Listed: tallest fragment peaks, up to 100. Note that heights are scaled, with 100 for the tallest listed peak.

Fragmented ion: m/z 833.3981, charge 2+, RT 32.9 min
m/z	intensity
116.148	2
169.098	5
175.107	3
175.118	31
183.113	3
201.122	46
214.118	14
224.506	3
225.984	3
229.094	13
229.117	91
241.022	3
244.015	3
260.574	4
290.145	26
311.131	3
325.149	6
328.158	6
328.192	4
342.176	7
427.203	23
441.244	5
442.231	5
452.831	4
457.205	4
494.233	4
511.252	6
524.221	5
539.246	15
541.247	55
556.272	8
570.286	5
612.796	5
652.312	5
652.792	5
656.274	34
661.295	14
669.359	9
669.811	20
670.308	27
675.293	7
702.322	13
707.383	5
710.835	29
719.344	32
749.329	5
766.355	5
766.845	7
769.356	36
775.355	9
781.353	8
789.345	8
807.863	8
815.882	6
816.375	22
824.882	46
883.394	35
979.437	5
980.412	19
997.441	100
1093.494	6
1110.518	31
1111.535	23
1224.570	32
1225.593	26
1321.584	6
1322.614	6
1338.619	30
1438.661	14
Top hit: VEVNNLNNLN(+0.98)NHDR, 0.98
Modifications: deamidation on N10
Molecular formula: C67H108N24O26
Precursor error: -3.0 ppm
Protein's organism: Homo sapiens
Measured neutral mass: 1664.782 Da
Annotated peaks:
175.118 → y1
201.122 → a2
214.118 → int. VN
229.094 → int. NN
229.117 → b2
290.145 → y2
328.192 → b3
342.176 → int. NNL
427.203 → y3
441.244 → int. VNNL
442.231 → b4
457.205 → int. EVNN
524.221 → y4-NH3
539.246 → b5-NH3
541.247 → y4
556.272 → b5
612.796 → y10++
656.274 → y5
661.295 → y11-NH3++
669.359 → b6
669.811 → y11++
670.308 → y11++ isotope
710.835 → y12-NH3++
719.344 → y12++
769.356 → y6
775.355 → y13-NH3++
824.882 → precursor-NH3++
883.394 → y7
979.437 → y8-H2O
980.412 → y8-NH3
997.441 → y8
1093.494 → y9-NH3
1110.518 → y9
1224.570 → y10
1321.584 → y11-NH3
1338.619 → y11

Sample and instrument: The biological material was derived from Homo sapiens. Proteins were subjected to digestion with trypsin. Fragmentation was done with HCD.